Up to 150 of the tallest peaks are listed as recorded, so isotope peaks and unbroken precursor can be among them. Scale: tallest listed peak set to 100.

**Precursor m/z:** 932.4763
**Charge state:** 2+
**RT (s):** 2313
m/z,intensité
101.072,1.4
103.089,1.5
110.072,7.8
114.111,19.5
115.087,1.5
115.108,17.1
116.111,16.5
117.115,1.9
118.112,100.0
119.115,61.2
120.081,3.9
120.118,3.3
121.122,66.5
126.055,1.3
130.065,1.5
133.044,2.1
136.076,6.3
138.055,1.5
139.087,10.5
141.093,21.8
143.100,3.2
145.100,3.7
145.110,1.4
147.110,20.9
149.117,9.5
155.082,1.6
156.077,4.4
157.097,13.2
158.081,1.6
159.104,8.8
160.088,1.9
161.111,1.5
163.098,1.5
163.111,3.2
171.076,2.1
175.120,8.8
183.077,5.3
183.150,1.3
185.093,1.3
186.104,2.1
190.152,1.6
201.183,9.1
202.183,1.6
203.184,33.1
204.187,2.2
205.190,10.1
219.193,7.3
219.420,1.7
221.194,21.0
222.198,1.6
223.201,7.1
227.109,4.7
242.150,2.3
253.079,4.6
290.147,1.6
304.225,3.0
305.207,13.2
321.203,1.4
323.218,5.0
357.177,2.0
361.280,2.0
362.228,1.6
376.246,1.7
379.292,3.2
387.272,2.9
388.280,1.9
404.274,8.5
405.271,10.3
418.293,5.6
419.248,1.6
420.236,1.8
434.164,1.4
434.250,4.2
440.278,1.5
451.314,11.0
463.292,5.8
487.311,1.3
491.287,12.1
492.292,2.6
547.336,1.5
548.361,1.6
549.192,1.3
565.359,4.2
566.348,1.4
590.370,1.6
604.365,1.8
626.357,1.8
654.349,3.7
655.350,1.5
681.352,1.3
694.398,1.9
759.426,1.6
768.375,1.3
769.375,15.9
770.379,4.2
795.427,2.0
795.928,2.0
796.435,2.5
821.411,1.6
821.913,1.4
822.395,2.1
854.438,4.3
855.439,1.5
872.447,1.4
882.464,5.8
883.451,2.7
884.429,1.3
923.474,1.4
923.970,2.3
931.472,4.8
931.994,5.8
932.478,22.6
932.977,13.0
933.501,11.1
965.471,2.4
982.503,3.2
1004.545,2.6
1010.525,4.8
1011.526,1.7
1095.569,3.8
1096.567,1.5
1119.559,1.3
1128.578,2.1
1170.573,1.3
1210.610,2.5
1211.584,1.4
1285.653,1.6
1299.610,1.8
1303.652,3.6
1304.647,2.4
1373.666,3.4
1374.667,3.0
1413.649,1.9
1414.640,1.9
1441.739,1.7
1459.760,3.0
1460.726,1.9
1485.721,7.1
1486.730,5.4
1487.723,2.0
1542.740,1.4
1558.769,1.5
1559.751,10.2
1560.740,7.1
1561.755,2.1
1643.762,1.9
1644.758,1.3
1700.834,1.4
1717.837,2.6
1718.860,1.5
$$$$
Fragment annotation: 101.07 is immonium Q, 114.11 is reporter ion, 115.11 is reporter ion, 116.11 is reporter ion, 117.12 is reporter ion, 118.11 is reporter ion, 119.12 is reporter ion, 120.12 is reporter ion, 121.12 is reporter ion, 133.04 is immonium C(cam), 136.08 is immonium Y, 357.18 is internal DIQ, 451.31 is y(1), 463.29 is a(1), 491.29 is b(1), 492.29 is b(1) iso1, 565.36 is y(2), 626.36 is a(2), 654.35 is b(2), 655.35 is b(2) iso1, 694.40 is y(3), 769.38 is b(3), 770.38 is b(3) iso1, 854.44 is y(4), 855.44 is y(4) iso1, 882.46 is b(4), 923.47 is parent-H2O²⁺, 923.97 is parent-NH3²⁺, 932.48 is parent²⁺, 932.98 is parent²⁺ iso1, 965.47 is y(5)-NH3, 982.50 is y(5), 1010.53 is b(5), 1011.53 is b(5) iso1, 1095.57 is y(6), 1096.57 is y(6) iso1, 1170.57 is b(6), 1210.61 is y(7), 1299.61 is b(7), 1373.67 is y(8), 1374.67 is y(8) iso1, 1413.65 is b(8), 1414.64 is b(8) iso1
Plausible peptides: {"[iTRAQ8plex]-WYDIQC[Carbamidomethyl]ENK[iTRAQ8plex]": "very high"}
Error: -3.5 ppm
Backbone bonds with an ion: 8 of 8
Source protein: C-type lectin (B2KNK9)
Location: 139-147
Protein's organism: Penaeus vannamei
Order not shown by the fragments: none

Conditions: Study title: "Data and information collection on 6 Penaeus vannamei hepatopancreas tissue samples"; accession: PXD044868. Material from Penaeus vannamei was analysed. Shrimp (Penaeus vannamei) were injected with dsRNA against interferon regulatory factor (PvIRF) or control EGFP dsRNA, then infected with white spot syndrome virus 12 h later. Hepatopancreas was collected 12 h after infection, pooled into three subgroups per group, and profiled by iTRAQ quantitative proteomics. Sample details: material: hepatopancreas; treatment: white spot syndrome virus infection; time: 12 h post infection. The proteins were cleaved with trypsin. Instrument of acquisition: Q Exactive HF.